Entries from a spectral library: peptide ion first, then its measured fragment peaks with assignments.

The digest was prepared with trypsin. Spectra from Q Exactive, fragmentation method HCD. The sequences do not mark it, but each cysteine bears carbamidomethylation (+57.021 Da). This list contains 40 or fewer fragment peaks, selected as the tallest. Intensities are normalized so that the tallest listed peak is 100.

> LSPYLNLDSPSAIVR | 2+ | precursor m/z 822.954
```
129.119/16
136.076/27 immonium Y
163.111/21
175.120/19 y1+
178.053/42
179.769/19
210.025/63
225.246/16
233.129/41 int. PY-CO
261.125/53 int. PY
303.376/23
642.394/27 y6+
722.895/28 y13++
729.422/62 y7+
730.437/21
844.444/51 y8+
957.526/31 y9+
1071.569/100 y10+
1184.663/63 y11+
1188.570/21
1347.705/20 y12+
```
Posterior probability: 99%

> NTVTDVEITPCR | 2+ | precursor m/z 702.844
```
129.102/11
136.076/18
143.082/10
171.077/12
175.119/18 y1+
178.053/16
179.049/29
187.145/13 int. IT-CO
188.103/23 a2+
197.129/8 int. IT-H2O
198.088/29 b2-H2O+
201.123/8 int. TV
210.026/16
212.103/9
215.139/13 int. IT
216.098/38 b2+
250.085/15
269.161/10
286.103/7
297.155/23 b3-H2O+
310.177/8
315.167/12 b3+
415.176/15 y3-NH3+
432.203/31 y3+
452.212/10
533.251/30 y4+
551.280/7
631.352/31
646.335/31 y5+
744.437/27
775.378/55 y6+
815.474/31
874.446/37 y7+
886.513/33
963.423/7
989.472/37 y8+
1015.555/13
1090.520/100 y9+
1102.583/14
1189.602/53
```
Posterior probability: 99%